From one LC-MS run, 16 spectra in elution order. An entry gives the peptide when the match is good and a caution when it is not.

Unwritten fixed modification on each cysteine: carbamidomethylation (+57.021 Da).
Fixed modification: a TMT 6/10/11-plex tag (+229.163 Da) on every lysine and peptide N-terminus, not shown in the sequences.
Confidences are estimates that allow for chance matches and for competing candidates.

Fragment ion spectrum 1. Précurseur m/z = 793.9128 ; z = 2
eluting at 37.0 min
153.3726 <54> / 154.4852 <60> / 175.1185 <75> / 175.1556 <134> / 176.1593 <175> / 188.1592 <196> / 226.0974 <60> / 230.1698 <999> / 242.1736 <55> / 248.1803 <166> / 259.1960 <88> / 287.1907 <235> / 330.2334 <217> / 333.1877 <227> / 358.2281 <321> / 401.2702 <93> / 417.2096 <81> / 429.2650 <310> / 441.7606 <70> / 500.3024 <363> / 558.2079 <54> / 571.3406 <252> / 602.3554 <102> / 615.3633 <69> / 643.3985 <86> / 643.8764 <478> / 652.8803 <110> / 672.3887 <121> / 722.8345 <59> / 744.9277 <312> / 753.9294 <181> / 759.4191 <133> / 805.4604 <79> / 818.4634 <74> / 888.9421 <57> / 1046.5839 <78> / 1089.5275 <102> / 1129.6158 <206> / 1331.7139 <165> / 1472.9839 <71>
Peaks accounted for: 230.1698 cleaved tag; 643.8764 b10-H3PO4++; 500.3024 b4; 358.2281 b2; 744.9277 precursor-H3PO4++; 429.2650 b3; 571.3406 b5; 287.1907 b1; 330.2334 a2; 759.4191 b7; 672.3887 b6; 602.3554 b9++; 401.2702 a3; 259.1960 a1; 643.3985 y4-H3PO4
Match: GAAAATSSKT(ph)PS [likely, 80%]; else GAAAATSSKTPS(ph) [long shot, 20%]

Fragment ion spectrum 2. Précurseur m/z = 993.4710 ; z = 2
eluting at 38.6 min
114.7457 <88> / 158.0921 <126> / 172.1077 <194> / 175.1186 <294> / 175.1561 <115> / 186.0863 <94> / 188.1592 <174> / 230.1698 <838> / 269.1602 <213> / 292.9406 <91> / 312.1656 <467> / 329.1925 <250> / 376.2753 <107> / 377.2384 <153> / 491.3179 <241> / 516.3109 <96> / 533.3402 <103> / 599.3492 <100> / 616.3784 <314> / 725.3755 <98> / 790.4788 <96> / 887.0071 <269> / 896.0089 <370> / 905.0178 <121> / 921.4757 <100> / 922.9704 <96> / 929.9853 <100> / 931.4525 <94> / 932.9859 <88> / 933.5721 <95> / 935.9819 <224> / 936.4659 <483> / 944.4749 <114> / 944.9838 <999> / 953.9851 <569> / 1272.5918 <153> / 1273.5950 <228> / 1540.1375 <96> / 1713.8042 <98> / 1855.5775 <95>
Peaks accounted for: 230.1698 cleaved tag; 312.1656 y3-NH3; 616.3784 b3-H3PO4; 175.1186 y1; 329.1925 y3; 1273.5950 y14 M+1; 377.2384 b1; 1272.5918 y14; 158.0921 y1-NH3; 533.3402 b2; 516.3109 b2-NH3
Match: FRT(ph)GSGQGPSSTGQPGR [very likely, 85%]
Molecular formula: C76[13C]4H130N26[15N]O30P | Bonds covered: 5 of 16

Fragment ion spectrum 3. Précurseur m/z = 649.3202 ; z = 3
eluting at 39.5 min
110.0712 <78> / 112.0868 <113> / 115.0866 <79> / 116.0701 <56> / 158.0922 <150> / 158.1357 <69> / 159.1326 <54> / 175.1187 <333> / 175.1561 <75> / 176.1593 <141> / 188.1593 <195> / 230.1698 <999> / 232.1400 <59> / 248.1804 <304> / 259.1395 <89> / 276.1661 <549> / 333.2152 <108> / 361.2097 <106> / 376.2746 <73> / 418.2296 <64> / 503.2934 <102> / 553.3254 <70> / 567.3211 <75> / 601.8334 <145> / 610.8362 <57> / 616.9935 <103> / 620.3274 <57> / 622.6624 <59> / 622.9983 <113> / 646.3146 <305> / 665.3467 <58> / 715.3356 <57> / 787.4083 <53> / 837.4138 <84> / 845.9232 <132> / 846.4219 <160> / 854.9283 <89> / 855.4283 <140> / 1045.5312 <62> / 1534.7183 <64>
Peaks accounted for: 230.1698 cleaved tag; 276.1661 y2; 175.1187 y1; 646.3146 y6; 158.0922 y1-NH3; 601.8334 b7-H3PO4++; 112.0868 immonium R-NH3; 333.2152 a1; 361.2097 b1; 503.2934 b5++; 259.1395 y2-NH3; 567.3211 b6++; 418.2296 b2; 665.3467 y10-H3PO4++; 715.3356 y7-H3PO4
Match: MGTEKQS(ph)PSGETR [near certain, 99%]
Molecular formula: C71[13C]8H135N20[15N]2O30PS | Bonds covered: 7 of 12

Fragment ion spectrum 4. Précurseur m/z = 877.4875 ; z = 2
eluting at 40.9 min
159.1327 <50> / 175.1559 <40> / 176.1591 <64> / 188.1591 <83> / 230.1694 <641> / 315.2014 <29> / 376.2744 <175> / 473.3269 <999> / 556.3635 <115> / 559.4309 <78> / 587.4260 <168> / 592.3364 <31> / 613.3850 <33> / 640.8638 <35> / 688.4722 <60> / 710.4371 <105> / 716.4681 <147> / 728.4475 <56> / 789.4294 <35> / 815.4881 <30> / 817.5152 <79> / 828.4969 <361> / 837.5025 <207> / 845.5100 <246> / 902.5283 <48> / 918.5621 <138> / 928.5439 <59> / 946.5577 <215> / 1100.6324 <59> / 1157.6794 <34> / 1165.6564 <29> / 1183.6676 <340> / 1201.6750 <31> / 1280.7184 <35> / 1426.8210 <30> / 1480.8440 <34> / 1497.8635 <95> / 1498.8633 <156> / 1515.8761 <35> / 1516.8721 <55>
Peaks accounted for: 473.3269 y2; 230.1694 cleaved tag; 828.4969 precursor-H3PO4++; 1183.6676 b7-H3PO4; 845.5100 b3; 946.5577 b4; 376.2744 y1; 587.4260 b1; 716.4681 b2; 918.5621 a4; 556.3635 y3-H3PO4; 710.4371 y5-H3PO4; 817.5152 a3; 559.4309 a1; 688.4722 a2; 1100.6324 b6; 928.5439 b4-H2O; 640.8638 b8-H3PO4++; 1280.7184 b8-H3PO4; 613.3850 y4-H3PO4; 592.3364 b7-H3PO4++
Match: KEETPGT(ph)PK [near certain, 99%]
Molecular formula: C66[13C]12H132N14[15N]3O25P | Bonds covered: 7 of 8

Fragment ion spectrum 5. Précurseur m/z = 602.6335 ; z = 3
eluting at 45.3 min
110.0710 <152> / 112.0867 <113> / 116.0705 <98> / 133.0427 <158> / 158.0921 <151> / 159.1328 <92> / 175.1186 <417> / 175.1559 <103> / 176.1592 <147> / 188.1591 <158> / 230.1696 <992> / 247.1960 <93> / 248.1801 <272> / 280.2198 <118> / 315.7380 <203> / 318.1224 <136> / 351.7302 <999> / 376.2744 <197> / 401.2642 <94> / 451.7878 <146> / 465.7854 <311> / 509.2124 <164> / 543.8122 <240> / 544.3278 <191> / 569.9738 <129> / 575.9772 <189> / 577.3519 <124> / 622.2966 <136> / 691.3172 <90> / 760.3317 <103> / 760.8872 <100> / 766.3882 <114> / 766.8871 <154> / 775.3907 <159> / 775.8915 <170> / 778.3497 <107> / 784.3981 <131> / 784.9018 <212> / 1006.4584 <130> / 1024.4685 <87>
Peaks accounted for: 351.7302 b2++; 230.1696 cleaved tag; 175.1186 y1; 465.7854 b4++; 543.8122 b6-H3PO4++; 509.2124 y4; 133.0427 immonium C(cam); 158.0921 y1-NH3; 318.1224 y2-NH3; 622.2966 y5; 1006.4584 y9-H3PO4; 569.9738 precursor-H3PO4+++; 112.0867 immonium R-NH3; 778.3497 y7-H3PO4; 401.2642 b3++; 691.3172 y6-H3PO4
Match: KDVESS(ph)LSSCR [very likely, 90%]; else KDVES(ph)SLSSCR [long shot, 5%]
Molecular formula: C65[13C]8H127N18[15N]2O28PS | Bonds covered: 6 of 10

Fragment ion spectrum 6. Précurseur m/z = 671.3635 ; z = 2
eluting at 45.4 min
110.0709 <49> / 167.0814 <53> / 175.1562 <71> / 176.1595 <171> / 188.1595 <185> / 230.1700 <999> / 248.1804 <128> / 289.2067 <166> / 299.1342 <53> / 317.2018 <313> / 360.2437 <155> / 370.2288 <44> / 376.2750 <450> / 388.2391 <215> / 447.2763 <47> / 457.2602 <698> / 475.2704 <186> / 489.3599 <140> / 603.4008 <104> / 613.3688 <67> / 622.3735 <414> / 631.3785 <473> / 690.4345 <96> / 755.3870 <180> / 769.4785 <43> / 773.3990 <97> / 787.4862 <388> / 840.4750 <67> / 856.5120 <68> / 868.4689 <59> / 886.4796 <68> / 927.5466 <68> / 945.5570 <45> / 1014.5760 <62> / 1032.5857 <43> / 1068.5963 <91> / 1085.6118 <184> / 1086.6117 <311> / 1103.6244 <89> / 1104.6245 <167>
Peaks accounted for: 230.1700 cleaved tag; 457.2602 b3-H3PO4; 376.2750 y1; 622.3735 precursor-H3PO4++; 787.4862 y5; 317.2018 b1; 388.2391 b2; 755.3870 b6-H3PO4; 289.2067 a1; 360.2437 a2; 489.3599 y2; 603.4008 y3; 690.4345 y4; 856.5120 y6-H3PO4; 927.5466 y7-H3PO4; 868.4689 b7-H3PO4; 299.1342 int PSN; 370.2288 b2-H2O; 769.4785 y5-H2O
Match: SAS(ph)PSNIK [near certain, 98%]
Molecular formula: C49[13C]8H99N12[15N]2O20P | Bonds covered: 7 of 7

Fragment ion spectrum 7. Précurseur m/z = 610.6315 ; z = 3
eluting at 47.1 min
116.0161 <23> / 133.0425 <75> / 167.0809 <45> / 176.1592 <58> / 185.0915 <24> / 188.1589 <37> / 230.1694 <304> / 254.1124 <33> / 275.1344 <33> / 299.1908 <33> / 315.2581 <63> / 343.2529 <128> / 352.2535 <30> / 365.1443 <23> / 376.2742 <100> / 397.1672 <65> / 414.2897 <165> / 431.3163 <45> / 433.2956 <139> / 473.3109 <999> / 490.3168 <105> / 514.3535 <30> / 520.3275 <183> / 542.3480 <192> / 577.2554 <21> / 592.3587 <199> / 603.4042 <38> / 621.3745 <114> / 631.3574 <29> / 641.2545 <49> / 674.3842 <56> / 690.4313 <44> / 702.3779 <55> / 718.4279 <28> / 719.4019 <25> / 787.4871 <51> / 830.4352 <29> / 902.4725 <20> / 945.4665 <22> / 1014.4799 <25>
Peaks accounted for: 230.1694 cleaved tag; 490.3168 y2; 376.2742 y1; 133.0425 immonium C(cam); 397.1672 b1; 787.4871 y5; 641.2545 b3; 690.4313 y4; 603.4042 y3; 577.2554 b3-CH4SO
Match: S(ph)PM(ox)CNQPSINK [very likely, 90%]
Molecular formula: C67[13C]8H127N18[15N]2O26PS2 | Bonds covered: 7 of 10

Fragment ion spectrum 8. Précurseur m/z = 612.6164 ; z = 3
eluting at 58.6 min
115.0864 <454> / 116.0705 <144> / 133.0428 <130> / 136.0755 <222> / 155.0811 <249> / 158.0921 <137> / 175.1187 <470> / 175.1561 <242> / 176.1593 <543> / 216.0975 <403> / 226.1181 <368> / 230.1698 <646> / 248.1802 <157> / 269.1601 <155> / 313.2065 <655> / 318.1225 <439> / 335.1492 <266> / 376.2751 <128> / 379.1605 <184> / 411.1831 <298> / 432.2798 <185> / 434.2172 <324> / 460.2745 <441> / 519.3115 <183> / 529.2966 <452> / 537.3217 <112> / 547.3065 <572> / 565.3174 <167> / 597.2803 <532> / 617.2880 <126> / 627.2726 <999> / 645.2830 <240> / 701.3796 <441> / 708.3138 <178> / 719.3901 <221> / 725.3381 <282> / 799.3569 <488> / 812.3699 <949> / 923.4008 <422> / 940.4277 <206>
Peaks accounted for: 627.2726 b3-H2O; 812.3699 y6; 230.1698 cleaved tag; 547.3065 b3-H3PO4; 597.2803 y4; 799.3569 b5; 175.1187 y1; 460.2745 b2-H3PO4; 701.3796 b5-H3PO4; 318.1225 y2-NH3; 923.4008 y7-NH3; 216.0975 int QS; 226.1181 int PQ; 434.2172 y3; 411.1831 b1; 725.3381 y5; 335.1492 y2; 155.0811 int PG; 645.2830 b3; 136.0755 immonium Y; 940.4277 y7; 379.1605 int SQY; 708.3138 y5-NH3; 158.0921 y1-NH3; 133.0428 immonium C(cam); 617.2880 a3
Match: T(ph)FSPGPQSQYVCR [near certain, 98%]
Molecular formula: C74[13C]4H120N20[15N]O26PS | Bonds covered: 10 of 12

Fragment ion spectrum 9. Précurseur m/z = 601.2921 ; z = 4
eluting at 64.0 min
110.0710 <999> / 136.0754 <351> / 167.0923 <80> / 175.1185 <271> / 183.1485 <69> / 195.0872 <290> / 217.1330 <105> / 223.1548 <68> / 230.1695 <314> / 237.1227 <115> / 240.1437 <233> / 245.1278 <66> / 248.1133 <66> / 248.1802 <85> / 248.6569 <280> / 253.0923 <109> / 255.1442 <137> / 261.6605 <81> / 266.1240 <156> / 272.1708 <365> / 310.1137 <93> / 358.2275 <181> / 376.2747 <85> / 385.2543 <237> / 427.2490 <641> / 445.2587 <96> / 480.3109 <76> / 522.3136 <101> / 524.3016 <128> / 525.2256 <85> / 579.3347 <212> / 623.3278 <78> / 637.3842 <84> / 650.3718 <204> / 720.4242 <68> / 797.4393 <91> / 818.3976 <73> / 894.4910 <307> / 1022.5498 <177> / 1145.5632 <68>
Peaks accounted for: 110.0710 immonium H; 427.2490 b2-H3PO4; 272.1708 y2; 136.0754 immonium Y; 230.1695 cleaved tag; 894.4910 y8; 195.0872 int HG; 175.1185 y1; 385.2543 y3; 579.3347 y5; 650.3718 y6; 358.2275 b1; 1022.5498 y10; 266.1240 int HGA; 255.1442 y2-NH3; 524.3016 b3-H3PO4; 253.0923 int DH; 217.1330 int PF-CO; 522.3136 y4; 310.1137 int DHG; 797.4393 y7; 525.2256 b2; 637.3842 b4-H3PO4; 261.6605 y4++; 167.0923 int HG-CO; 623.3278 int PFAGHL; 818.3976 b5-H2O; 1145.5632 b8-H3PO4; 245.1278 int PF
Match: QS(ph)PLTYEDHGAPFAGHLPR [near certain, 99%]
Molecular formula: C102[13C]4H158N28[15N]O33P | Bonds covered: 11 of 18

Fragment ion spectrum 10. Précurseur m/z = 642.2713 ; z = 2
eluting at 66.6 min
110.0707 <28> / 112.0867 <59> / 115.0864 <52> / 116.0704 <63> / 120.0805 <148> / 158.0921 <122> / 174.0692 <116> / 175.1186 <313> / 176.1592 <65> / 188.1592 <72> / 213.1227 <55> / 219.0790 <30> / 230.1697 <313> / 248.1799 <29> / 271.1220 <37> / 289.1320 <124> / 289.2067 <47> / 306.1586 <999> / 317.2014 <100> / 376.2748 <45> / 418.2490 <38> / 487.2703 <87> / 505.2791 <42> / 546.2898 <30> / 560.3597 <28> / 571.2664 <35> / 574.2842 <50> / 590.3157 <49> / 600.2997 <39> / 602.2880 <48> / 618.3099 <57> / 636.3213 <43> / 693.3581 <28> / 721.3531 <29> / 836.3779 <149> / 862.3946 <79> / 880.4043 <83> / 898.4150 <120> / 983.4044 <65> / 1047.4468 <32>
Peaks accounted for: 306.1586 y2; 175.1186 y1; 230.1697 cleaved tag; 120.0805 immonium F; 289.1320 y2-NH3; 158.0921 y1-NH3; 317.2014 b1; 487.2703 b3-H3PO4; 880.4043 b6-H3PO4; 112.0867 immonium R-NH3; 618.3099 b4-H3PO4; 289.2067 a1; 418.2490 b2
Match: STS(ph)MFDMR [very likely, 95%]
Molecular formula: C47[13C]4H84N12[15N]O19PS2 | Bonds covered: 4 of 7

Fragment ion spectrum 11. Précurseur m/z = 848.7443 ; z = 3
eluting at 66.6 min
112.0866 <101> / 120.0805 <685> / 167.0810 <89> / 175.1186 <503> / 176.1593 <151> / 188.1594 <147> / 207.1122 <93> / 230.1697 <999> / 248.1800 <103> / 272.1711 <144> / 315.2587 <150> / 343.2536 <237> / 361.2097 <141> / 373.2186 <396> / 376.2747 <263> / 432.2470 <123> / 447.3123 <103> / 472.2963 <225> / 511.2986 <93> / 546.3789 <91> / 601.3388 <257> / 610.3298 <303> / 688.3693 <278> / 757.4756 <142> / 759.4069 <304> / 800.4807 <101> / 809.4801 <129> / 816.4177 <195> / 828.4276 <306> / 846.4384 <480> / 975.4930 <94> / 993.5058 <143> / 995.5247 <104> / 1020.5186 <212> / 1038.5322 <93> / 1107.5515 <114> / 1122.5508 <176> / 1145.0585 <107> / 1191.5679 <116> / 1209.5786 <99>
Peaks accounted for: 230.1697 cleaved tag; 120.0805 immonium F; 175.1186 y1; 846.4384 b6; 373.2186 y3; 828.4276 b6-H2O; 759.4069 b5; 610.3298 y6-H3PO4; 688.3693 b4; 601.3388 b3; 343.2536 b1; 472.2963 b2; 1122.5508 b8; 315.2587 a1; 993.5058 b7; 1191.5679 b9-H2O; 112.0866 immonium R-NH3; 1209.5786 b9; 975.4930 b7-H2O
Match: LEESASFESLSPSSRPAS(ph)PTR [very likely, 85%]; else LEESASFESLS(ph)PSSRPASPTR [long shot, 10%]
Molecular formula: C102[13C]4H172N28[15N]O41P | Bonds covered: 11 of 20

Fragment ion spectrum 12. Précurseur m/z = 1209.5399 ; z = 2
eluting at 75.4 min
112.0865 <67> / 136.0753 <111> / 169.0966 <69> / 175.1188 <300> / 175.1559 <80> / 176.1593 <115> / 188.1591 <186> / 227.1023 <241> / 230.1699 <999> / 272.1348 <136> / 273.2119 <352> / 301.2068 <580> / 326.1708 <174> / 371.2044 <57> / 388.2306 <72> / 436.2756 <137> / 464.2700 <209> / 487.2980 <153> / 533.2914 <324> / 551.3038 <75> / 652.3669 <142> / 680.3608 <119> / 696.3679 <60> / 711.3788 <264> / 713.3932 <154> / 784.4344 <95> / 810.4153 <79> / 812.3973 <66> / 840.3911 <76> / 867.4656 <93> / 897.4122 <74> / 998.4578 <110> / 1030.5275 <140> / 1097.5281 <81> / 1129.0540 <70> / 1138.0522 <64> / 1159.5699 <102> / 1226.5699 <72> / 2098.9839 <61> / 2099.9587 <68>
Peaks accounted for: 230.1699 cleaved tag; 301.2068 b1; 273.2119 a1; 533.2914 b3-H3PO4; 175.1188 y1; 227.1023 int PE; 464.2700 b2; 326.1708 int PEV; 713.3932 y6; 487.2980 y4; 1030.5275 y9-CH4SO; 436.2756 a2; 272.1348 y2-NH3; 680.3608 b4-H3PO4; 136.0753 immonium Y; 998.4578 b7-H3PO4; 1159.5699 y10-CH4SO; 784.4344 y7; 867.4656 y8-CH4SO; 1097.5281 b8-H3PO4; 840.3911 b5-H3PO4; 897.4122 b6-H3PO4; 1226.5699 b9-H3PO4; 388.2306 y3; 169.0966 int AP; 112.0865 immonium R-NH3; 696.3679 y6-NH3; 371.2044 y3-NH3
Match: AYS(ph)FCGTVEYM(ox)APEVVNR [near certain, 98%]
Molecular formula: C100[13C]4H158N24[15N]O35PS2 | Bonds covered: 7 of 17

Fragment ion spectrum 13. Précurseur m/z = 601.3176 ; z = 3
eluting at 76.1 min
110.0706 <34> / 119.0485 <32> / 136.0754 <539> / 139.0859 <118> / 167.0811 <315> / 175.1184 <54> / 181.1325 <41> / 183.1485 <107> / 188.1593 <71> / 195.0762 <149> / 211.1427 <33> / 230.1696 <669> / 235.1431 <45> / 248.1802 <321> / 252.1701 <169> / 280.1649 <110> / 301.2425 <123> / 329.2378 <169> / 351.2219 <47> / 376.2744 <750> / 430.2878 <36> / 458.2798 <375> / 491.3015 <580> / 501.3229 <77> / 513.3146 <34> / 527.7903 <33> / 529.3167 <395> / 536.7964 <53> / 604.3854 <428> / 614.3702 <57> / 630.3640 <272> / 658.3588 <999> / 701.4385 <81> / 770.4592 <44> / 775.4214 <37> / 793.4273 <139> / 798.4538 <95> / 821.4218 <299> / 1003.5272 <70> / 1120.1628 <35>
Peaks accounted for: 658.3588 b4; 376.2744 y1; 230.1696 cleaved tag; 491.3015 y2; 136.0754 immonium Y; 604.3854 y3; 529.3167 b3; 458.2798 b2; 821.4218 b5; 630.3640 a4; 329.2378 b1; 793.4273 a5; 301.2425 a1; 183.1485 int PL-CO; 701.4385 y4; 501.3229 a3; 1003.5272 b7-H3PO4; 351.2219 y4++; 770.4592 y5-H3PO4; 430.2878 a2; 211.1427 int PL
Match: VEAEYLS(ph)PLDK [near certain, 99%]
Molecular formula: C73[13C]8H131N14[15N]2O27P | Bonds covered: 9 of 10

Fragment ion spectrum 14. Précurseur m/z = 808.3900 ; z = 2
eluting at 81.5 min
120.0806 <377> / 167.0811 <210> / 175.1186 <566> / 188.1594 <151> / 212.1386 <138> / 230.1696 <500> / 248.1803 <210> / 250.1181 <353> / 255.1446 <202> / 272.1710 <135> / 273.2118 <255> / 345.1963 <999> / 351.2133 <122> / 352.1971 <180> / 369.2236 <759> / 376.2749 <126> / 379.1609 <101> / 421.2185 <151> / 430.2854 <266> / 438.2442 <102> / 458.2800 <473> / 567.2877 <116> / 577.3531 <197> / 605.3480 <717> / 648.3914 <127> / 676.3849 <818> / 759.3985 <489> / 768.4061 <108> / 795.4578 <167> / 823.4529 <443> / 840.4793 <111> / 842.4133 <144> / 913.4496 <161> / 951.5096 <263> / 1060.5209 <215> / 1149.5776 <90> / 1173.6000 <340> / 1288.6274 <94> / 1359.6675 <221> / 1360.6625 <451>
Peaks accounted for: 345.1963 b1; 676.3849 b4; 369.2236 y3; 605.3480 b3; 175.1186 y1; 230.1696 cleaved tag; 759.3985 precursor-H3PO4++; 458.2800 b2; 823.4529 b5; 120.0806 immonium F; 1173.6000 y10-H3PO4; 430.2854 a2; 951.5096 b6; 1060.5209 y9-H3PO4; 255.1446 y2-NH3; 577.3531 a3; 352.1971 y3-NH3; 795.4578 a5; 913.4496 y8-H3PO4; 842.4133 y7-H3PO4; 272.1710 y2; 648.3914 a4; 351.2133 y3-H2O; 567.2877 y5-H3PO4; 438.2442 y4-H3PO4; 1149.5776 b8-H3PO4
Match: DLFAFQES(ph)PPR [near certain, 99%]
Molecular formula: C68[13C]4H108N16[15N]O23P | Bonds covered: 9 of 10

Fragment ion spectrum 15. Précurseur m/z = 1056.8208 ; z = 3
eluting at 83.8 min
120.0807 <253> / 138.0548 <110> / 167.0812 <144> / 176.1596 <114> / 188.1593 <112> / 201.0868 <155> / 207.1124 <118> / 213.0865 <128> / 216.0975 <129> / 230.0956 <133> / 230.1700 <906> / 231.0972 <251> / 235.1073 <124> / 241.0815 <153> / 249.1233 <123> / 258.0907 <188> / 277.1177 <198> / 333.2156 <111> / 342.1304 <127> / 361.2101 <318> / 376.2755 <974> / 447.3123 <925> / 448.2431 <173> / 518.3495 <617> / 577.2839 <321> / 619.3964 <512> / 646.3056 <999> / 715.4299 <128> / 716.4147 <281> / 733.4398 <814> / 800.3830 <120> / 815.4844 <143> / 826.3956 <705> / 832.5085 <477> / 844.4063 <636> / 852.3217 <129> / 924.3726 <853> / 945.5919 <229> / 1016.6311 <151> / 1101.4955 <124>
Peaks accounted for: 646.3056 b4-H3PO4; 376.2755 y1; 447.3123 y2; 230.1700 cleaved tag; 924.3726 b6-H2O; 733.4398 y5; 844.4063 b6-H3PO4; 518.3495 y3; 619.3964 y4; 832.5085 y6; 577.2839 b3; 361.2101 b1; 716.4147 y5-NH3; 120.0807 immonium F; 231.0972 int ET; 945.5919 y7; 277.1177 int FE; 258.0907 int PC; 448.2431 b2; 201.0868 int EA; 1016.6311 y8; 815.4844 y6-NH3; 230.0956 int PC-CO; 216.0975 int NT; 715.4299 y5-H2O; 213.0865 int ET-H2O; 1101.4955 b8-H3PO4; 235.1073 int SF; 249.1233 int FE-CO; 207.1124 int SF-CO; 333.2156 a1
Match: MSES(ph)PTPCSGSSFEETEALVNTAAK [very likely, 95%]
Molecular formula: C124[13C]8H213N30[15N]2O51PS2 | Bonds covered: 11 of 24

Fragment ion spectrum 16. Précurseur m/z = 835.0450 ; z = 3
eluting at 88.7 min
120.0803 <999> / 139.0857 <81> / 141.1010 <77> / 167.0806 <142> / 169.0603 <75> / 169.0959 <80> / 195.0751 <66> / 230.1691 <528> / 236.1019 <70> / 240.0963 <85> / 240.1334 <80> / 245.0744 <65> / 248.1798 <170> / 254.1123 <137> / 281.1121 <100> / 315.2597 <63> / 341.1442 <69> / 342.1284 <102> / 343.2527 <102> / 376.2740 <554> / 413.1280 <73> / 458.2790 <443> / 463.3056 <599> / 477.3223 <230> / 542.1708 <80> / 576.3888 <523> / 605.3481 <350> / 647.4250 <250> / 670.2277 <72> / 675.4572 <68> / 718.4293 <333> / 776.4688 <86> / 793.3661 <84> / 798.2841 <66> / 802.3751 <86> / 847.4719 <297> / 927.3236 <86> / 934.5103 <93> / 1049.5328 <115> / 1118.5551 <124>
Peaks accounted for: 120.0803 immonium F; 463.3056 y2; 376.2740 y1; 230.1691 cleaved tag; 576.3888 y3; 458.2790 b2; 605.3481 b3; 718.4293 b4; 847.4719 b5; 647.4250 y4; 1118.5551 b8-H3PO4; 1049.5328 b7; 343.2527 b1; 934.5103 b6; 802.3751 precursor-H3PO4+++; 776.4688 y5; 315.2597 a1
Match: LDFIESDS(ph)PCSS(ph)EALSK [toss-up, 50%]; else LDFIESDS(ph)PCS(ph)SEALSK [toss-up, 45%]

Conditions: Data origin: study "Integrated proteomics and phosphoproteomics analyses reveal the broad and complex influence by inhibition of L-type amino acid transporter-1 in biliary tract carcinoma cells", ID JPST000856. The sample is from Homo sapiens. Conditions of this sample: strain: KKU-100; material: biliary tract cancer cells; extract: IMAC phosphopeptide enrichment. Proteolytic enzyme: trypsin. Acquired on Q Exactive.